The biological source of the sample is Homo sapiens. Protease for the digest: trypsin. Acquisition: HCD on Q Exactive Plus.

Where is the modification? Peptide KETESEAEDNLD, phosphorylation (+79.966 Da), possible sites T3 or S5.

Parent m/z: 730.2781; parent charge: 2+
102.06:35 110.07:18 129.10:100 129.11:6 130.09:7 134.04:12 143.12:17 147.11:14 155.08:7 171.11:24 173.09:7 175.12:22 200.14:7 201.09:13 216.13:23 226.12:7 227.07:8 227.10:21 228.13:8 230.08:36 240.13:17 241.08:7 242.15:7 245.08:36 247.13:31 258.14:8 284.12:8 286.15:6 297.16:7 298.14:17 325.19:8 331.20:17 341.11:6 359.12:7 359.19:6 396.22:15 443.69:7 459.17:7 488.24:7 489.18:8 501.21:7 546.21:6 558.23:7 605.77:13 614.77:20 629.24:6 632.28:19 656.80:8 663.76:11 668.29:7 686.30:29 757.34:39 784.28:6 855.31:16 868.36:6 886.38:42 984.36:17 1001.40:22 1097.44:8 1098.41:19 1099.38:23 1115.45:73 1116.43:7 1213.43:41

Site: S5. Peptide: KETES(+79.97)EAEDNLD. ion(s): b3 at 359.19 and b4 at 488.24 | fits: S5 | does not fit: T3.

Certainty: 99%
Annotated peaks: 134.04 (y1), 247.13 (y2), 258.14 (b2), 359.19 (b3), 488.24 (b4), 784.28 (b6), 855.31 (b7), 984.36 (b8), 1099.38 (b9), 1213.43 (b10), 663.76 (b11^2+), 459.17 (y4-NH3), 240.13 (b2-H2O), 686.30 (b6-H3PO4), 757.34 (b7-H3PO4), 886.38 (b8-H3PO4), 443.69 (b8-H3PO4^2+), 1001.40 (b9-H3PO4), 501.21 (b9-H3PO4^2+), 1115.45 (b10-H3PO4), 558.23 (b10-H3PO4^2+), 614.77 (b11-H3PO4^2+), 331.20 (a3), 173.09 (int(EA-CO)), 200.14 (int(NL-CO)), 201.09 (int(EA)), 227.07 (int(ED-H2O)), 228.13 (int(NL)), 230.08 (int(DN)), 245.08 (int(ED)), 341.11 (int(EDN-H2O)), 359.12 (int(EDN)), 102.06 (E immonium)